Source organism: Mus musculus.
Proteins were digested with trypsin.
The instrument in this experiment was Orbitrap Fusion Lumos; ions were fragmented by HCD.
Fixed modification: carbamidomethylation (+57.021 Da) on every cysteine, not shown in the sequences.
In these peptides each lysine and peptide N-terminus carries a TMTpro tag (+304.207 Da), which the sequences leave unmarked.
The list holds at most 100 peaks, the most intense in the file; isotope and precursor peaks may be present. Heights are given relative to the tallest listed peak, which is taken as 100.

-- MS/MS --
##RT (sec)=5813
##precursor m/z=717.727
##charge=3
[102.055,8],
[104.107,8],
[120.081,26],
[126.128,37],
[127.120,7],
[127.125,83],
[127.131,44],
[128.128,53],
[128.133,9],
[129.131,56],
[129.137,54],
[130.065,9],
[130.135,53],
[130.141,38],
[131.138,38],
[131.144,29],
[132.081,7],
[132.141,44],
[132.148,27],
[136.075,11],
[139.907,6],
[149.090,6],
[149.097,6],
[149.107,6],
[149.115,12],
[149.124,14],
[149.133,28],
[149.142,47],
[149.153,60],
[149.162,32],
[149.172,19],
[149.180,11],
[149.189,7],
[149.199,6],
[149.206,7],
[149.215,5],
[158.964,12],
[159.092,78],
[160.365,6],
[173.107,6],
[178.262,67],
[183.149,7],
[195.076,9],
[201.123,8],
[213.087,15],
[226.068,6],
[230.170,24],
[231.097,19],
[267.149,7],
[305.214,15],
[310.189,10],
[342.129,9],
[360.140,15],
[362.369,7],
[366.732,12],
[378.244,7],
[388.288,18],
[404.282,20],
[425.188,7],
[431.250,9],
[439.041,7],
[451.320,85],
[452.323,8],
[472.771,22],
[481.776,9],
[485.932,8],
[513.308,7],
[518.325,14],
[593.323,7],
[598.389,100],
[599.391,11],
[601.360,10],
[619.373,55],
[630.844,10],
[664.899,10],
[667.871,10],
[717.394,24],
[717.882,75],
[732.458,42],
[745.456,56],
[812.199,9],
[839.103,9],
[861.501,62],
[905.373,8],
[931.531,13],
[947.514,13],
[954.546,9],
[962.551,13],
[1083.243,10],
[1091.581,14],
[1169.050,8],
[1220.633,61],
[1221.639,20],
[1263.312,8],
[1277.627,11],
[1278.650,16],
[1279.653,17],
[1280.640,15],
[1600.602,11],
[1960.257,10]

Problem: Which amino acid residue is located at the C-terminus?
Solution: Lysine (K).

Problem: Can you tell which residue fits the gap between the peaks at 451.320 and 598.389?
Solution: The gap is 147.069, which matches phenylalanine (F), residue mass 147.068.

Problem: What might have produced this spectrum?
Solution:
1. VNTLETEEWFFK (confidence 99%)

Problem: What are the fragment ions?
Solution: y2 = 598.389, y1 = 451.320, reporter = 127.125, immonium W = 159.092, b5 = 861.501, b8 = 1220.633, y3 = 745.456, reporter = 129.131, b3 = 619.373, reporter = 129.137, reporter = 130.135, reporter = 128.128, reporter = 127.131, reporter = 132.141, b4 = 732.458, reporter = 130.141, reporter = 131.138, reporter = 126.128, reporter = 131.144, reporter = 132.148, immonium F = 120.081, b8 M+1 = 1221.639, b1 = 404.282, int. ET = 231.097, int. ETE = 360.140, int. ET-H2O = 213.087, tag ion = 305.214, b7 = 1091.581, b2 = 518.325, b6 = 962.551, y4 = 931.531, y2 M+1 = 599.391, b3-H2O = 601.360, int. ETE-H2O = 342.129, reporter = 128.133, y1 M+1 = 452.323, immonium E = 102.055, reporter = 127.120

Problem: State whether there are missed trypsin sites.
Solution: Zero missed sites.

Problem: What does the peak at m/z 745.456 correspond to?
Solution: The ion observed at m/z 745.456 is y3. It represents the last 3 residues (FFK), charge 1+.